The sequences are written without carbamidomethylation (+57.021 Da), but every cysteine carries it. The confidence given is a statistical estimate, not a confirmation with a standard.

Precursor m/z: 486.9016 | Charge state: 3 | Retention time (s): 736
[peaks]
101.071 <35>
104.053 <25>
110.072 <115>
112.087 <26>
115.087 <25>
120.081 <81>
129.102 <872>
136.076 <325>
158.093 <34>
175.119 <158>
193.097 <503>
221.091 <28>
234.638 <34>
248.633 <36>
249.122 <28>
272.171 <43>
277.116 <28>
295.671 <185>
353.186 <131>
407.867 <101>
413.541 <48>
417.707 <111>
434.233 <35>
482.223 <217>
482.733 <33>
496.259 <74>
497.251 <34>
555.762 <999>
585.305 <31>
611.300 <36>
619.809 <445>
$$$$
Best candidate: GYKFEEDRGTTR
Confidence: probable
Formula: C62H95N19O22
Monoisotopic mass: 1457.6899 Da
From protein: Aldehyde dehydrogenase (CCNA_00424, A0A0H3C6U9)
Residues: 120-131
Protein's organism: Caulobacter vibrioides
Measured neutral mass: 1457.683 Da
Order taken from the database: G1-Y2, G9-T11
Marked peaks: 175.119: y1 +R, 434.233: y4 +GTT, 295.671: y5^2+ +R, 353.186: y6^2+ +D, 417.707: y7^2+ +E, 482.223: y8^2+ +E, 555.762: y9^2+ +F, 619.809: y10^2+ +K, 413.541: y10^3+, 221.091: b2 +GY, 496.259: b4 +KF, 248.633: b4^2+, 158.093: y1-NH3, 611.300: y10-NH3^2+, 193.097: a2, 249.122: internal-FE-CO, 277.116: internal-FE, 112.087: imm R-NH3, 120.081: imm F, 136.076: imm Y

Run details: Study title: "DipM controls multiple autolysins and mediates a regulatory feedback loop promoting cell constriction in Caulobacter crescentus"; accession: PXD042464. The origin of the sample is Caulobacter vibrioides. Sample details: strain: NA1000 derivative; material: cells; extract: anti-FLAG co-immunoprecipitation after formaldehyde crosslinking. Proteins were cut into peptides with trypsin. Instrument used: Q Exactive Plus. Fragmentation used: HCD.